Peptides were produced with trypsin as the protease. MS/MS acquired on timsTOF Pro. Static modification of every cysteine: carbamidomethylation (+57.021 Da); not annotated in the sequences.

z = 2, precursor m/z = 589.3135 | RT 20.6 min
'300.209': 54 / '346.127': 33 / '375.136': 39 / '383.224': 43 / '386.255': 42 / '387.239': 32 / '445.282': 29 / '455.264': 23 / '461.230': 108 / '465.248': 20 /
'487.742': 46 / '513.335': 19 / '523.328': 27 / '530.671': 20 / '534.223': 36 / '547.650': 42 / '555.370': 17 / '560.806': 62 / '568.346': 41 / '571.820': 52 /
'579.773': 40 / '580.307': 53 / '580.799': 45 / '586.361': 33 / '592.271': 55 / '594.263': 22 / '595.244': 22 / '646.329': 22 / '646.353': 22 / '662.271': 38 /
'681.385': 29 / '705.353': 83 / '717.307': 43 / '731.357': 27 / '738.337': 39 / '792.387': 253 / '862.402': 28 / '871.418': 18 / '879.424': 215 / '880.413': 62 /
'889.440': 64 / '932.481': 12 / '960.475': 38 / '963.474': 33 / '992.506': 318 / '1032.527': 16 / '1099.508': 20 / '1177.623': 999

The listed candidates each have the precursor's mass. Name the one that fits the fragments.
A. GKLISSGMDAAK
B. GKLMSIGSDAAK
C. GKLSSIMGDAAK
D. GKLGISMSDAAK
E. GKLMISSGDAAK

Candidate C, GKLSSIMGDAAK.

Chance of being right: 99%
Matched peaks: 461.230 y5, 592.271 y6, 705.353 y7, 792.387 y8, 879.424 y9, 992.506 y10, 560.806 y11^2, 586.361 b6, 889.440 b9, 960.475 b10, 862.402 y9-NH3, 487.742 y10-H2O^2, 455.264 b5-H2O, 568.346 b6-H2O, 871.418 b9-H2O, 932.481 a10, 580.307 parent-H2O^2, 580.799 parent-NH3^2, 1177.623 parent